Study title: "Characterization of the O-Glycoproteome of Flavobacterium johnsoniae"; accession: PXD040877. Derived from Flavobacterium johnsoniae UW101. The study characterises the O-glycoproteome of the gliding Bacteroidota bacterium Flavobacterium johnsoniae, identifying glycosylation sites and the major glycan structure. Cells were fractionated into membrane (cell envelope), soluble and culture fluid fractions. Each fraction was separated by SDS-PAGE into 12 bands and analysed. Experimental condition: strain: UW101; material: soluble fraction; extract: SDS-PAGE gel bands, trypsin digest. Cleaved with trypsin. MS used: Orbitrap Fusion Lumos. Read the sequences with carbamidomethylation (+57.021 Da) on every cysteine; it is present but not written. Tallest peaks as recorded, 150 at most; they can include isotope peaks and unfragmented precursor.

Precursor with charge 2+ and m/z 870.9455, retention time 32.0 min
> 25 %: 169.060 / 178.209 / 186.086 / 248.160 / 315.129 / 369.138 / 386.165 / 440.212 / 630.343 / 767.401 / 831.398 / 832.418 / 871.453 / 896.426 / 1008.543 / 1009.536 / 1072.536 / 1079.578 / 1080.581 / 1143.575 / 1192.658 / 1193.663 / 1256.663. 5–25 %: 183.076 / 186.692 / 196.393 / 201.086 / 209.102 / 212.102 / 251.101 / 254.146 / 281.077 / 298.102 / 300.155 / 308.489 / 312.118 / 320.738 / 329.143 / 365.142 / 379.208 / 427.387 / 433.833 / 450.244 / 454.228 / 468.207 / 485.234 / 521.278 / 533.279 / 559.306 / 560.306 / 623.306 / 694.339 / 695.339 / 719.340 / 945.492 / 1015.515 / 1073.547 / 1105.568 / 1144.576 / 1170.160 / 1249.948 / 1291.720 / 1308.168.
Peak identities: 186.086 (b2); 315.129 (b3); 1192.658 (y12-CH4SO); 386.165 (b4); 1079.578 (y11-CH4SO); 1008.543 (y10-CH4SO); 1143.575 (y11); 369.138 (b4-NH3); 169.060 (b2-NH3); 767.401 (y7-CH4SO); 1193.663 (y12-CH4SO+i); 1080.581 (y11-CH4SO+i); 1072.536 (y10); 630.343 (y6-CH4SO); 1256.663 (y12); 831.398 (y7); 248.160 (y2); 298.102 (b3-NH3); 694.339 (y6); 1015.515 (y9); 300.155 (int. EAV); 1073.547 (y10+i); 623.306 (y5); 329.143 (int. QEA); 201.086 (int. EA); 468.207 (b5-NH3); 379.208 (int. GALH); 209.102 (int. HA); 1144.576 (y11+i); 485.234 (b5); 695.339 (y6+i); 559.306 (y5-CH4SO); 183.076 (int. EA-H2O)
Possible peptides:
* GQEAVLAGALHAM(+15.99)DLTK [99%]
Modified residues: oxidation on M13
Chemical formula: C74H125N21O25S
Intensity explained: 68%
Cleavages seen: 11 of 16
Species: Flavobacterium johnsoniae
Termini: one end was not made by the enzyme
Order not shown by the fragments: G1-Q2, A9-L10, M13-L15, T16-K17